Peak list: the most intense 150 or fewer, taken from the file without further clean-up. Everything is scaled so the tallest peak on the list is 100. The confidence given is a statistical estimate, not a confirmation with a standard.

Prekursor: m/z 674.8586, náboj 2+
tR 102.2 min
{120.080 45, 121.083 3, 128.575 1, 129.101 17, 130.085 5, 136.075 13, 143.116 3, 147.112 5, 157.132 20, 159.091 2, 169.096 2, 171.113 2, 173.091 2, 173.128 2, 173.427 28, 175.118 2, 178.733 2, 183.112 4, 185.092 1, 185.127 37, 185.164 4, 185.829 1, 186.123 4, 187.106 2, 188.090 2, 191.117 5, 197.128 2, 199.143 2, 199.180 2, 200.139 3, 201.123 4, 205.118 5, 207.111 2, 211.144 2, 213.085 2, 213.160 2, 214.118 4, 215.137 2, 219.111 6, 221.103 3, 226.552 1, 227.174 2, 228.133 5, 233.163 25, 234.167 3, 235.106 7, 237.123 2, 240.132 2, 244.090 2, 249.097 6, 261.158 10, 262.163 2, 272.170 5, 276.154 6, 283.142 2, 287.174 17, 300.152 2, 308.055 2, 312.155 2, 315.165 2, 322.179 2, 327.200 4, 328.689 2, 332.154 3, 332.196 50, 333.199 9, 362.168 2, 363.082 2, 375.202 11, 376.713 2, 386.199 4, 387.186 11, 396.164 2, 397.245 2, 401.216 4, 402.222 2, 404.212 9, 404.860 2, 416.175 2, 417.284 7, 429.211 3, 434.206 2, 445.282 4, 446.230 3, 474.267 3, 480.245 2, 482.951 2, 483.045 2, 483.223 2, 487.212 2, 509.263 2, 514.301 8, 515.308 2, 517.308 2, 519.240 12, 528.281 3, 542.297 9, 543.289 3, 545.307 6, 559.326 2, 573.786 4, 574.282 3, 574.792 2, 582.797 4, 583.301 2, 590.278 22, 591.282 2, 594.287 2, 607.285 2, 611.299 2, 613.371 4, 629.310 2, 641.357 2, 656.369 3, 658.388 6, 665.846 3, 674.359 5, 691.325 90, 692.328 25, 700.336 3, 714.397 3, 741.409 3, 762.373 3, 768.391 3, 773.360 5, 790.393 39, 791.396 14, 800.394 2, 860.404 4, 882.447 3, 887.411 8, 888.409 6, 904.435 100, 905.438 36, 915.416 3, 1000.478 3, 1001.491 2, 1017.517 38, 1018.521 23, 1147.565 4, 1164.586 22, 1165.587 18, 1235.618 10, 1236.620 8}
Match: FALLNQMGAAQGK
Estimated confidence: 98%
PTMs: none
Formula: C59H97N17O17S
Explained intensity: 42%
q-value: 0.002
From protein: DUF5717 domain-containing protein (CLOSTASPAR_03020, C0D183)
Protein positions: 630-642
Organism: [Clostridium] asparagiforme
Stretches of unproven order: F1-A2, Q6-G8, Q11-G12
Matched peaks: 120.080 is immonium F; 121.083 is immonium F iso1; 129.101 is y1-H2O; 130.085 is y1-NH3; 147.112 is y1; 186.123 is y2-H2O; 187.106 is y2-NH3; 191.117 is a2; 219.111 is b2; 315.165 is y3-NH3; 332.196 is b3; 333.199 is b3 iso1; 386.199 is y4-NH3; 387.186 is y8-NH3++; 417.284 is a4; 445.282 is b4; 474.267 is y5; 509.263 is y10++; 542.297 is b5-NH3; 559.326 is b5; 665.846 is prec-H2O++; 773.360 is y8-NH3; 790.393 is y8; 791.396 is y8 iso1; 887.411 is y9-NH3; 888.409 is y9-NH3 iso1; 904.435 is y9; 905.438 is y9 iso1; 1000.478 is b10-NH3; 1017.517 is b10; 1018.521 is b10 iso1

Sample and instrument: Experimental condition: material: cell lysate; treatment: vehicle (DMSO); time: 4 h. Protease: trypsin. Spectra from Orbitrap Fusion.